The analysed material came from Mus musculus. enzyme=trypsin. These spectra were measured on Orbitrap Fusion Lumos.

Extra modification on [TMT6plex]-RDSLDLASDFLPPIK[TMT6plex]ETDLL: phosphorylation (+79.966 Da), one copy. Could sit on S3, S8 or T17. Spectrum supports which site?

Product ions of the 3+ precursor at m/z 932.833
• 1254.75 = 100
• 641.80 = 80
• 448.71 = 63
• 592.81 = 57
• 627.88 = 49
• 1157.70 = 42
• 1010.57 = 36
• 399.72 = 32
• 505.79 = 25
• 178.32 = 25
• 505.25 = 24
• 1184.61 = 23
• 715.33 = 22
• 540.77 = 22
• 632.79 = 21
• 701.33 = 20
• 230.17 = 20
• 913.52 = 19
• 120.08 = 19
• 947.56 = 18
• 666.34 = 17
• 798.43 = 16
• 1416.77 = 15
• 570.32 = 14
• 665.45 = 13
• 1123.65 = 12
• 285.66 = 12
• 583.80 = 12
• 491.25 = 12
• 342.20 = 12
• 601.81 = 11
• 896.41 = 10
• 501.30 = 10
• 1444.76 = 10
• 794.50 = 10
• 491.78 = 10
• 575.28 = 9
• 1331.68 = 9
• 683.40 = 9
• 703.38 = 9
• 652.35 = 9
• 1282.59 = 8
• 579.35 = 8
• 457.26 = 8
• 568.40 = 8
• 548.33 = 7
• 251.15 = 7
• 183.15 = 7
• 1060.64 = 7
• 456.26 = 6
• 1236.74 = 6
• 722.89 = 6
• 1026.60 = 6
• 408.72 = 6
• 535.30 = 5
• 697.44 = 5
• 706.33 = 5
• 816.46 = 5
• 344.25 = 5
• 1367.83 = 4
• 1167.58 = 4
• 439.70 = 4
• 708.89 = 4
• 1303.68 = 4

The modification is located at S3, i.e. [TMT6plex]-RDS[Phospho]LDLASDFLPPIK[TMT6plex]ETDLL. Putting the modification on S3 matches b(5)^2+ at 448.71, b(6)^2+ at 505.25 and b(7)^2+ at 540.77; putting it on S8 does not. The observation of b(5)^2+ at 448.71, b(9)^2+ at 641.80 and y(9) at 1254.75 is consistent with S3 and inconsistent with T17.

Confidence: very high
Ions assigned: y(9) 1254.75, b(9)^2+ 641.80, b(5)^2+ 448.71, b(9)-H3PO4^2+ 592.81, y(9)^2+ 627.88, y(8) 1157.70, b(5)-H3PO4^2+ 399.72, b(6)^2+ 505.25, b(9)-H3PO4 1184.61, b(10)^2+ 715.33, b(7)^2+ 540.77, b(9)-H2O^2+ 632.79, whole tag 230.17, int PIK[TMT6plex]ETD 913.52, immonium F 120.08, y(6) 947.56, b(10)-H3PO4^2+ 666.34, b(5)-H3PO4 798.43, b(3)-H3PO4 570.32, int PPIK[TMT6plex] 665.45, b(3)-H3PO4^2+ 285.66, y(3)-H2O 342.20, b(5) 896.41, b(2) 501.30, b(11)-H3PO4 1444.76, int PPIK[TMT6plex]E 794.50, b(7)-H3PO4^2+ 491.78, b(8)-H2O^2+ 575.28, b(10)-H3PO4 1331.68, b(4)-H3PO4 683.40, int K[TMT6plex]ETD 703.38, b(9) 1282.59, y(8)^2+ 579.35, int PIK[TMT6plex] 568.40, b(2)^2+ 251.15, y(7) 1060.64, b(6)-H3PO4^2+ 456.26, y(9)-H2O 1236.74, b(11)-H3PO4^2+ 722.89, b(8)-H3PO4^2+ 535.30, int PIK[TMT6plex]E 697.44, b(10)-H2O^2+ 706.33, y(10) 1367.83, b(5)-H2O^2+ 439.70